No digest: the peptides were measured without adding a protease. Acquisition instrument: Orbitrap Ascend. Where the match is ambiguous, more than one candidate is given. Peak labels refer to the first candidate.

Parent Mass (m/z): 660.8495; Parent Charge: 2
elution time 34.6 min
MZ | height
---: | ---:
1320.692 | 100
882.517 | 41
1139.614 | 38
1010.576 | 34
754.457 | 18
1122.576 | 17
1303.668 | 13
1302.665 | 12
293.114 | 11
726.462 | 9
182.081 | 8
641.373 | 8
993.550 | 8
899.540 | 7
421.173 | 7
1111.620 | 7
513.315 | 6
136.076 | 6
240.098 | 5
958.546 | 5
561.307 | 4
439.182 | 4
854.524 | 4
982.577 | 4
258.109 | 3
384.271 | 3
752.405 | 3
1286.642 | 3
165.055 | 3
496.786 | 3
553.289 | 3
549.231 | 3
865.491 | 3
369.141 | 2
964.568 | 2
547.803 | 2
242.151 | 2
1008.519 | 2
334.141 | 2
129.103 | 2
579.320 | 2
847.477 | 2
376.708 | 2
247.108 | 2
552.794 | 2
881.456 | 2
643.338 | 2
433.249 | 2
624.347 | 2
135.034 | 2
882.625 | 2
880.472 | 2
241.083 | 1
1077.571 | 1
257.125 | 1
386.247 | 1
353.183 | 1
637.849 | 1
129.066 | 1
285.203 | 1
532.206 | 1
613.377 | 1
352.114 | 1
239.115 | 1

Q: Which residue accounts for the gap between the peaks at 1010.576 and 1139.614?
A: Peak-to-peak difference 129.038; matches glutamate (E), residue mass 129.043.

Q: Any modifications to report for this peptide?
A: No, none.

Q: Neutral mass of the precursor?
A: In daltons, 1319.684, from (m/z − 1.00728) × 2.

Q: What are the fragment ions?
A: 182.081 y1, 439.182 y3, 285.203 b2, 384.271 b3, 513.315 b4, 641.373 b5, 754.457 b6, 882.517 b7, 1010.576 b8, 1139.614 b9, 293.114 y2-H2O, 421.173 y3-H2O, 549.231 y4-H2O, 624.347 b5-NH3, 865.491 b7-NH3, 433.249 b7-NH3^2, 993.550 b8-NH3, 496.786 b8-H2O^2, 561.307 b9-H2O^2, 613.377 a5, 726.462 a6, 854.524 a7, 982.577 a8, 1111.620 a9, 1320.692 precursor, 240.098 int EQ-H2O, 242.151 int QL, 257.125 int QQ, 258.109 int EQ, 136.076 immonium Y

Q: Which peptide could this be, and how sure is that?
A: RKVEQLQQEY
Match confidence: firm, 99%
Next best: -

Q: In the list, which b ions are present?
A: b2, b3, b4, b5, b6, b7, b8 and b9.

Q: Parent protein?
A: E3 ubiquitin/ISG15 ligase TRIM25 (TRIM25, Q14258), residues 236 to 245.

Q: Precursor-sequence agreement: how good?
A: The expected m/z is 660.8490, making the error +0.8 ppm.

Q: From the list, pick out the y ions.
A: y1 and y3.